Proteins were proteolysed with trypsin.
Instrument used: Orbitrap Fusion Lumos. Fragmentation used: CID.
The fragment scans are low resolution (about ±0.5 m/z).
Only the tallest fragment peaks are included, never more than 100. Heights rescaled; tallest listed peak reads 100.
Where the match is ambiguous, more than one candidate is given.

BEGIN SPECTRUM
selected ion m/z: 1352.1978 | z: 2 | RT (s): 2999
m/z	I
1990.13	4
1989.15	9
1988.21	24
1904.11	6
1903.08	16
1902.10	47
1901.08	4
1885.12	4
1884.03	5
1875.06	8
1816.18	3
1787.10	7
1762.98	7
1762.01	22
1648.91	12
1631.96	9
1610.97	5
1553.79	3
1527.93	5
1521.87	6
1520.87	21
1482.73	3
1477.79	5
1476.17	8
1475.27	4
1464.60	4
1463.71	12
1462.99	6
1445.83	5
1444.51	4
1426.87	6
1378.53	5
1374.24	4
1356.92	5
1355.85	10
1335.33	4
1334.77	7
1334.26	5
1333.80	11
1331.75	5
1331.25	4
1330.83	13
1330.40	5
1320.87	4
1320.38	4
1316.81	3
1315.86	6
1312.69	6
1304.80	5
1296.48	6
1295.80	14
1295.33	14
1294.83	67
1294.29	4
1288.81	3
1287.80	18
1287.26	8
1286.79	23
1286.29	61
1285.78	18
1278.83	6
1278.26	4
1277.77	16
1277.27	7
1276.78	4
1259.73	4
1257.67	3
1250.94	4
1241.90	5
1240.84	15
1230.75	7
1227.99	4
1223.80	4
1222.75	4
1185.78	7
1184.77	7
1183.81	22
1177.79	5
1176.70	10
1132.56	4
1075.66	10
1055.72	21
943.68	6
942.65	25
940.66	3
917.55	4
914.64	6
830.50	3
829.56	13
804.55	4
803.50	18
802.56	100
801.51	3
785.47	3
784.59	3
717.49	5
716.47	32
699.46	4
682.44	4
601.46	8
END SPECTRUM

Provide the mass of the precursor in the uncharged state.
2702.381 Da, obtained as 2 × (m/z − 1.00728).

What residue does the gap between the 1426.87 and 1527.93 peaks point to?
A gap of 101.06 fits threonine (T), residue mass 101.05.

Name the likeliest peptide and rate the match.
DQK[TMT6plex]DLILQGDATTGTDGNLELTR (0.99)

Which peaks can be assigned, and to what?
y7 at 802.56, y22 2+ at 1294.83, b16 at 1902.10, b4 at 716.47, b6 at 942.65, y19 at 1988.21, y17 at 1762.01, b8 at 1183.81, y15 at 1520.87, b7 at 1055.72, y22-H2O 2+ at 1285.78, y7 M+1 at 803.50, y12 at 1277.77, b16 M+1 at 1903.08, b9 at 1240.84, y13-H2O at 1330.83, b5 at 829.56, y14 at 1463.71, y16 at 1648.91, y11 at 1176.70, b10 at 1355.85, y10 at 1075.66, y16-NH3 at 1631.96, y19 M+1 at 1989.15, b3 at 601.46, y18 at 1875.06, y17 M+1 at 1762.98, b8 M+1 at 1184.77, y21 2+ at 1230.75, b15 at 1787.10, b11 at 1426.87, b6 M+1 at 943.68, y15 M+1 at 1521.87, a6 at 914.64, b9 M+1 at 1241.90, y14-H2O at 1445.83, b16-H2O at 1884.03, b12 at 1527.93, y11 M+1 at 1177.79, b10 M+1 at 1356.92, b13-H2O at 1610.97, b4 M+1 at 717.49, b9-NH3 at 1223.80, y12-H2O at 1259.73, y8 at 917.55, b9-H2O at 1222.75, y14 M+1 at 1464.60, b4-NH3 at 699.46, a5 at 801.51, b5 M+1 at 830.50, y7-NH3 at 785.47, y7-H2O at 784.59

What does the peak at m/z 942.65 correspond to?
The peak at m/z 942.65 is the ion b6, which here means the first 6 residues (DQKDLI), charge 1+.

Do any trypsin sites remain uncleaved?
1; cleavage was missed after K3.

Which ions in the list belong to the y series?
y7, y8, y10, y11, y12, y14, y15, y16, y17, y18, y19, y21 and y22.